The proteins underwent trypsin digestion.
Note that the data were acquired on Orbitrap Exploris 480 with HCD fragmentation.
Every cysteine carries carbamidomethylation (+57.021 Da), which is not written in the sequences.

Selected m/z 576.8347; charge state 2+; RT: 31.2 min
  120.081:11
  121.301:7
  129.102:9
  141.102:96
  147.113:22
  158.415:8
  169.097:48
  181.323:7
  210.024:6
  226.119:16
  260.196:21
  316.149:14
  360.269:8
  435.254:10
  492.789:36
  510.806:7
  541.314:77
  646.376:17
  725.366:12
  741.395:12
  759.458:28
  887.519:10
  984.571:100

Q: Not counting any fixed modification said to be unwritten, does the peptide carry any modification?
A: No reportable modification.

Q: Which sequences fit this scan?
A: APPQISAEVLK
Est. probability: 99%

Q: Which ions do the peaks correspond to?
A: y1-18 = 129.10, a2 = 141.10, y1 = 147.11, b2 = 169.10, int PQ = 226.12, y2 = 260.20, y8-18^2 = 435.25, y9^2 = 492.79, y10^2 = 541.31, y6 = 646.38, y7 = 759.46, y8 = 887.52, y9 = 984.57

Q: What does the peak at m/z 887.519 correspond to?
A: m/z 887.519, ion y8, the last 8 residues (QISAEVLK), charge 1+.